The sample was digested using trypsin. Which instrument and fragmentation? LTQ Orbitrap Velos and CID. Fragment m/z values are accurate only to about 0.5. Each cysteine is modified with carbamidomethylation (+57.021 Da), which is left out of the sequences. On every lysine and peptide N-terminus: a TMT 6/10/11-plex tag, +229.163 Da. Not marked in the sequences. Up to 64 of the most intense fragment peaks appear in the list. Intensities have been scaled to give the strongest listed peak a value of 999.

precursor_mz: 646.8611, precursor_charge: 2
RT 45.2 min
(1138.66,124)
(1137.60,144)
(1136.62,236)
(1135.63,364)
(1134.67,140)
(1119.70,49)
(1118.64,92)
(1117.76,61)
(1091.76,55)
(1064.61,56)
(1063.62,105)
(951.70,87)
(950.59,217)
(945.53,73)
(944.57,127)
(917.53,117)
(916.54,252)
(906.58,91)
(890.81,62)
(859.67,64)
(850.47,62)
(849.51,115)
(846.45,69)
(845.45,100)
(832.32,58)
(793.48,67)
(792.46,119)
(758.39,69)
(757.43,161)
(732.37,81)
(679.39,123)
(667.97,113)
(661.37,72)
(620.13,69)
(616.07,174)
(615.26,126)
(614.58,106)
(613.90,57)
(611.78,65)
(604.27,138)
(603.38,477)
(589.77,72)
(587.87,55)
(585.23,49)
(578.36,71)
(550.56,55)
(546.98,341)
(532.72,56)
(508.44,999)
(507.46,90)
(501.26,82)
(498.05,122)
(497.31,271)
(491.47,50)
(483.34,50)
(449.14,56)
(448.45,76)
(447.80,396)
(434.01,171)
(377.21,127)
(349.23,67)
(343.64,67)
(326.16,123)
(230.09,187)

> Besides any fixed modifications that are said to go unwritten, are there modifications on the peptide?
Modifications to report: none.

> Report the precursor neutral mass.
Computed: 1291.708 Da. Method: (m/z − 1.00728) × 2.

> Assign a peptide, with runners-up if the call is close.
FGGSTLGTPAR
Estimated probability: 99%

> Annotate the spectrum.
ion	m/z
y3-NH3	326.16
a1	349.23
b1	377.21
y5-H2O	483.34
y5	501.26
b4	578.36
b5-H2O	661.37
b5	679.39
b6	792.46
b6 iso1	793.48
b7	849.51
b7 iso1	850.47
y10	916.54
y10 iso1	917.53
b8	950.59
b8 iso1	951.70
b10	1118.64
b10 iso1	1119.70